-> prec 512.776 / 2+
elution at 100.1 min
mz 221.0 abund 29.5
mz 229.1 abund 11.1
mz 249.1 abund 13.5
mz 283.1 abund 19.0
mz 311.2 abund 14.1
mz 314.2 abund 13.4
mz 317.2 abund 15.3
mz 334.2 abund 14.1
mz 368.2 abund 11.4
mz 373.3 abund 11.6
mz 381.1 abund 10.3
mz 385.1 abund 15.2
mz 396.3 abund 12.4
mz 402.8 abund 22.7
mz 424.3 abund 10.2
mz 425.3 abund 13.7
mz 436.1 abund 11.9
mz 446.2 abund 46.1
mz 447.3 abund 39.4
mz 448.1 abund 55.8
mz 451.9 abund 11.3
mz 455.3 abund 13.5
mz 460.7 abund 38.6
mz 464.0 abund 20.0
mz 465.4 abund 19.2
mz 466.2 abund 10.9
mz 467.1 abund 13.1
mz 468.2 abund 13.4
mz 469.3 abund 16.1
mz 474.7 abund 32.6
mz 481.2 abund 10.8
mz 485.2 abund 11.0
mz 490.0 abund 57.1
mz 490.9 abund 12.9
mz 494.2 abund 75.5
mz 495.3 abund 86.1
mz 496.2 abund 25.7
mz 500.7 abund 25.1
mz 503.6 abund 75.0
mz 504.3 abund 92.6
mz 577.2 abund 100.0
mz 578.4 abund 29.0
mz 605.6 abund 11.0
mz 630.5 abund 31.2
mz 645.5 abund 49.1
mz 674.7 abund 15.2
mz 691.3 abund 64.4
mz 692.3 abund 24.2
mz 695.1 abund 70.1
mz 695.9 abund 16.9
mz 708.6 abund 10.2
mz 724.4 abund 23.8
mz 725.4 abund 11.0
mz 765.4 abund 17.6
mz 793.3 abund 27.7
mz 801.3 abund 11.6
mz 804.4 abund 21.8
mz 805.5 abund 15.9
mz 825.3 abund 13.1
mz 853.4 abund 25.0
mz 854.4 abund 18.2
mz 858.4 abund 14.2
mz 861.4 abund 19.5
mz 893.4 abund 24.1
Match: YGLNPYGKL (99%)
PTMs: none | Molecular formula: C49H73N11O13 | Monoisotopic mass: 1023.5389 Da | Share of listed intensity explained: 29% | Bond coverage: 6 of 8 | Order not fixed by the main ion series: P5-Y6, G7-K8
Peak identities:
317.2: y3+
577.2: y5+
691.3: y6+
804.4: y7+
402.8: y7++
861.4: y8+
221.0: b2+
334.2: b3+
448.1: b4+
893.4: b8+
503.6: precursor-H2O++
578.4: y5+ M+1
692.3: y6+ M+1

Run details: Sample details: organism: Bacillus subtilis; strain: 168 trp+; material: cells; extract: Arg-C digest; method: LTQ Orbitrap Elite, CID. Fragmentation used: CID. Fragment m/z values are accurate only to about 0.5.